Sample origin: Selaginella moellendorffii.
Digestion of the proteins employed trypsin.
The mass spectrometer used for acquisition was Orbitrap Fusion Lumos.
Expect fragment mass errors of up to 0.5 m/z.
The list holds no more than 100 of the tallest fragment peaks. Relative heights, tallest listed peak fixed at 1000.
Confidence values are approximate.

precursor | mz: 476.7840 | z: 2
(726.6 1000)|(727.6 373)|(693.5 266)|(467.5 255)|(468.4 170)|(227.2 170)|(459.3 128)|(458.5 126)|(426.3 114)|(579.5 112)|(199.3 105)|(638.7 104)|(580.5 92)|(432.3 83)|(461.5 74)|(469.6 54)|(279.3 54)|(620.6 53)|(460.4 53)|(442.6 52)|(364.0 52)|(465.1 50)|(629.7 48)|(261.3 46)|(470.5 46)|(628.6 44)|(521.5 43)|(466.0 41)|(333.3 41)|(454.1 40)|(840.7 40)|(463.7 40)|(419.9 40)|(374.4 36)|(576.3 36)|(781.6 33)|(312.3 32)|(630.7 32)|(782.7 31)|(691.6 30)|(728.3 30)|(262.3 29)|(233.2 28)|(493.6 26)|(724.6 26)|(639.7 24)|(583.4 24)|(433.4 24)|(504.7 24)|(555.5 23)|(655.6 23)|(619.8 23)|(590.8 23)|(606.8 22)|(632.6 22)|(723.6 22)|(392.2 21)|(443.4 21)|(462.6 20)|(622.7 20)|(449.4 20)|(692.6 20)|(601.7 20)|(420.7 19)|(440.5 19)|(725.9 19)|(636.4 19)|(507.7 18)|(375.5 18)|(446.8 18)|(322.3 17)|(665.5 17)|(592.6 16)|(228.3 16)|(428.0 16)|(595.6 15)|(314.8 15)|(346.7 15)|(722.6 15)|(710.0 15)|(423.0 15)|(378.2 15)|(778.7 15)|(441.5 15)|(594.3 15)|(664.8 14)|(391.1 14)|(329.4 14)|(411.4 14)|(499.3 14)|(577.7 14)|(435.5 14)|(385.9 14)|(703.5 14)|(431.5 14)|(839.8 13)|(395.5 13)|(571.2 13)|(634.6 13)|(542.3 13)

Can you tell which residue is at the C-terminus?
Arginine, i.e. R.

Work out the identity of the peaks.
726.6: y6
727.6: y6 isotope
227.2: b2
579.5: y5
199.3: a2
432.3: y4
620.6: b5
521.5: b4
333.3: y3
374.4: b3
691.6: b6
433.4: y4 isotope

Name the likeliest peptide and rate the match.
1) IIFFVASR [confident]

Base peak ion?
Assignment for m/z 726.6: y6, i.e. the last 6 residues (FFVASR), charge 1+.

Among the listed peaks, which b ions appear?
b2, b3, b4, b5 and b6.

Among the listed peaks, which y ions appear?
y3, y4, y5 and y6.

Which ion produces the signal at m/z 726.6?
The signal at m/z 726.6 is annotated y6: the last 6 residues (FFVASR), charge 1+.